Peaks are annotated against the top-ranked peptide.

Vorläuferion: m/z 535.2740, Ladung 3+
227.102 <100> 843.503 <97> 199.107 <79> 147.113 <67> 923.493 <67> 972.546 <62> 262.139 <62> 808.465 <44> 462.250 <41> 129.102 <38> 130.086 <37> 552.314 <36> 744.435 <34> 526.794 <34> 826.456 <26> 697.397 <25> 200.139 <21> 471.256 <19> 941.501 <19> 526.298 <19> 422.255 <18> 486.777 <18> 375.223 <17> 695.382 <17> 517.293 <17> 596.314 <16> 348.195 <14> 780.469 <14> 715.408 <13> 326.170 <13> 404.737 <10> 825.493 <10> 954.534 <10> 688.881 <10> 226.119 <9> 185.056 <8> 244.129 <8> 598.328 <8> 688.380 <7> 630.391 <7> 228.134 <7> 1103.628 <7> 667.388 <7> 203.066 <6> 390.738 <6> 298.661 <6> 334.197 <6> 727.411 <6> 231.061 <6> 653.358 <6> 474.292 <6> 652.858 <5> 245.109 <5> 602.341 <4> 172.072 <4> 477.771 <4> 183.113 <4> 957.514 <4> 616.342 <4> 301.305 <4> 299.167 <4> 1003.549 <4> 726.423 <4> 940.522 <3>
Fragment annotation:
147.113,y1
262.139,y2
1103.628,y9
552.314,y9^2+
231.061,b2
129.102,y1-18
130.086,y1-17
244.129,y2-18
203.066,a2
What it could be:
1. DDNGVPFVRTIQDK (confidence 85%)
PTMs: none | Theoretical neutral mass: 1602.8002 Da | Protein: Fructose-bisphosphate aldolase C (Aldoc, P05063) | Neutral mass: 1602.800 Da | Residues whose order the peaks leave open: N3-V5, P6-Q12

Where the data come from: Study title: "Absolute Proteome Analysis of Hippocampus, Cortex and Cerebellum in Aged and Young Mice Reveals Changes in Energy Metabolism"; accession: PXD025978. The sample derives from Mus musculus. Sample details: strain: C57BL/10J; extract: SDS lysate, MED FASP LysC and trypsin digest. The digesting enzyme was trypsin. For these measurements the instrument was Q Exactive HF and fragmentation was done by HCD.